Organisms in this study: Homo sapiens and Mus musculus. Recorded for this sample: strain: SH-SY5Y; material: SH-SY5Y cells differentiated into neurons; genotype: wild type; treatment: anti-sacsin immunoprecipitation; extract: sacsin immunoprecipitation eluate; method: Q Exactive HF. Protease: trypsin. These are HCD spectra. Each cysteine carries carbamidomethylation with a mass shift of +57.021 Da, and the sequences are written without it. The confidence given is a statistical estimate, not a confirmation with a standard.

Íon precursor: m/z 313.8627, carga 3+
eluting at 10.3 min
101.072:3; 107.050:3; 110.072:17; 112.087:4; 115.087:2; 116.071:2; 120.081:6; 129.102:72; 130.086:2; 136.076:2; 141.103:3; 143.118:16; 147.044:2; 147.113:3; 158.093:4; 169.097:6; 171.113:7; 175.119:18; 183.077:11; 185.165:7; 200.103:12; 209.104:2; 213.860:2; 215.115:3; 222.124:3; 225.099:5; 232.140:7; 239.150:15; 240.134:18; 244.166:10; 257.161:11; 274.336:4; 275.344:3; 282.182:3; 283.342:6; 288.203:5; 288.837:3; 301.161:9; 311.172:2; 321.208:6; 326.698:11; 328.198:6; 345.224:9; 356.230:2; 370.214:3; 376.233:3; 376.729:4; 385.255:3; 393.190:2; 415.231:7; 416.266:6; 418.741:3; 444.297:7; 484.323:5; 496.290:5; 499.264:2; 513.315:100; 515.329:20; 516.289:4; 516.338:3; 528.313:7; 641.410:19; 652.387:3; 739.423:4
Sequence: VAQKPALGR
Probability correct: 0.99
Close rivals: none in contention
Formula: C41H74N14O11
Monoisotopic mass: 938.5661 Da
Backbone bonds with an ion: 7 of 8
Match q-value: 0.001
Neutral mass: 938.566 Da
Assigned peaks:
101.072:3 "imm. Q"; 107.050:3 "?"; 110.072:17 "?"; 112.087:4 "imm. R-NH3"; 115.087:2 "?"; 116.071:2 "?"; 120.081:6 "?"; 129.102:72 "?"; 130.086:2 "?"; 136.076:2 "?"; 141.103:3 "?"; 143.118:16 "a2"; 147.044:2 "?"; 147.113:3 "?"; 158.093:4 "y1-NH3"; 169.097:6 "?"; 171.113:7 "b2"; 175.119:18 "y1"; 183.077:11 "?"; 185.165:7 "?"; 200.103:12 "?"; 209.104:2 "?"; 213.860:2 "?"; 215.115:3 "y2-NH3"; 222.124:3 "?"; 225.099:5 "?"; 232.140:7 "y2"; 239.150:15 "?"; 240.134:18 "?"; 244.166:10 "?"; 257.161:11 "y5²⁺"; 274.336:4 "?"; 275.344:3 "?"; 282.182:3 "internal PAL"; 283.342:6 "?"; 288.203:5 "?"; 288.837:3 "?"; 301.161:9 "?"; 311.172:2 "?"; 321.208:6 "y6²⁺"; 326.698:11 "?"; 328.198:6 "y3-NH3"; 345.224:9 "y3"; 356.230:2 "?"; 370.214:3 "?"; 376.233:3 "?"; 376.729:4 "y7-NH3²⁺"; 385.255:3 "?"; 393.190:2 "?"; 415.231:7 "?"; 416.266:6 "y4"; 418.741:3 "?"; 444.297:7 "?"; 484.323:5 "?"; 496.290:5 "y5-NH3"; 499.264:2 "?"; 513.315:100 "y5"; 515.329:20 "?"; 516.289:4 "?"; 516.338:3 "?"; 528.313:7 "?"; 641.410:19 "y6"; 652.387:3 "?"; 739.423:4 "?"